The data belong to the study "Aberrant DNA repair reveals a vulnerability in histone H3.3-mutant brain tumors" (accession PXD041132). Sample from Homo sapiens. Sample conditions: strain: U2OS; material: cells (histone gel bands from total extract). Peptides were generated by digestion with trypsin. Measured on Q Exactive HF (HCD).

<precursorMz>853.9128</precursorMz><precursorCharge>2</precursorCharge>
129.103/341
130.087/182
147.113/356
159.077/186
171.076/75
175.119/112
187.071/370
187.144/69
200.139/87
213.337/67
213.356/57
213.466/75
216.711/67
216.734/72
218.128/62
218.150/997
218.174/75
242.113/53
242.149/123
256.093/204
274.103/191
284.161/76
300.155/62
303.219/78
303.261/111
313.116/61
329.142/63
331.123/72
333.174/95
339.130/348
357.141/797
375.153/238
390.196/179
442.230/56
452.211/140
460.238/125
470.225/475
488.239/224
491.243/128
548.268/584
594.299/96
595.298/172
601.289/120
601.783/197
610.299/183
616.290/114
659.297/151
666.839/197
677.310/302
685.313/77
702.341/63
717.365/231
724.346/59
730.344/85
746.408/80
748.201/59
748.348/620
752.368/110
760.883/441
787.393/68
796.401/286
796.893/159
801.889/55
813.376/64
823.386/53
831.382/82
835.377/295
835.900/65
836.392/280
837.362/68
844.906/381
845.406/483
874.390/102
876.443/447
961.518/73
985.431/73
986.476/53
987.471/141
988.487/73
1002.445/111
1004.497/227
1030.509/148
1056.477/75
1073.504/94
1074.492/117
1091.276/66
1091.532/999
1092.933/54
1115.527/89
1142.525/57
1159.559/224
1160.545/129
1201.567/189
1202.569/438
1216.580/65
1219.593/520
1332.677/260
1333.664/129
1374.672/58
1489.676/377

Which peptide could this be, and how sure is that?
DASTLQSQKAEGTGDAK
Confidence: confident, 99%
Other possibilities: none close

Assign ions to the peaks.
y11 1091.532; y2 218.150; b4-H2O 357.141; y8 748.348; y6 548.268; y12 1219.593; precursor-NH3++ 845.406; b5-H2O 470.225; y9 876.443; y15++ 760.883; y12-NH3 1202.569; precursor-H2O++ 844.906; b15 1489.676; b2 187.071; y1 147.113; y1-H2O 129.103; y7 677.310; y16++ 796.401; y13 1332.677; b4 375.153; y14++ 717.365; y10 1004.497; b5 488.239; b11 1159.559; b3-H2O 256.093; y12-NH3++ 601.783; y13++ 666.839; b3 274.103; a2 159.077; y12++ 610.299; y1-NH3 130.087; y4 390.196; y7-H2O 659.297; b10 1030.509; y10-NH3 987.471; y5 491.243; a5 460.238; int LQ 242.149; y12-H2O++ 601.289; b6 616.290; y15-NH3++ 752.368; y3 333.174; y2-H2O 200.139; y8-H2O 730.344; b8 831.382; b7-H2O 685.313; int GTGD 331.123; y16-H2O++ 787.393; b12 1216.580; b8-H2O 813.376; b11-NH3 1142.525

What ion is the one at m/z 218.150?
The signal at m/z 218.150 is annotated y2: the last 2 residues (AK), charge 1+.